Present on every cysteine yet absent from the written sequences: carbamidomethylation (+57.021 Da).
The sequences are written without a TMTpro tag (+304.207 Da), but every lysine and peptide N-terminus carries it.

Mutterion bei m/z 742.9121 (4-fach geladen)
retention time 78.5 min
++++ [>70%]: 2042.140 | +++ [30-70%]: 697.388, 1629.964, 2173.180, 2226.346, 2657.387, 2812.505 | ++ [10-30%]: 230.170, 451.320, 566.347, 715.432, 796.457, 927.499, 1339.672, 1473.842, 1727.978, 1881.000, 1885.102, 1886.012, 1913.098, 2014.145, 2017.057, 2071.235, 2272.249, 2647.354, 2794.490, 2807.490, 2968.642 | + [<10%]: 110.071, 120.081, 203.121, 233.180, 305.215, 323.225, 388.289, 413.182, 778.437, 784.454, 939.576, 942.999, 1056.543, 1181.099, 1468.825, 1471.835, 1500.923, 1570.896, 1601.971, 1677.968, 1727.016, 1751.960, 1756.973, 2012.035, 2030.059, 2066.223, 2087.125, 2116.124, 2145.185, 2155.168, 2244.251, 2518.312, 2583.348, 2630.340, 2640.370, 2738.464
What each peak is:
mz,ion
451.320,y1
566.347,y2
697.388,y3
796.457,y4
927.499,y5
1056.543,y6
1339.672,y8
2030.059,y11
939.576,b3
1500.923,b5
1629.964,b6
1727.016,b7
1913.098,b8
2042.140,b9
2173.180,b10
2272.249,b11
2518.312,b13
2012.035,y11-18
2155.168,b10-18
1601.971,a6
1885.102,a8
2014.145,a9
2145.185,a10
2244.251,a11
2968.642,precursor
413.182,internal EPW
305.215,tag ion
Ranking:
1. SKDKEEPWEMVMDK, near certain
Modified residues: only the fixed ones
Explained intensity: 56%
Bond coverage: 10 of 13
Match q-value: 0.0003
Species: Rattus norvegicus
Order taken from the database: S1-D3, K4-E5

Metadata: The sample is from Rattus norvegicus. Sample conditions: material: hippocampus; time: young adult (8 weeks old at start); tmt mix: ethanol gavage and water gavage rats; fraction: 4. Digestion protease: trypsin. Source instrument: Q Exactive HF.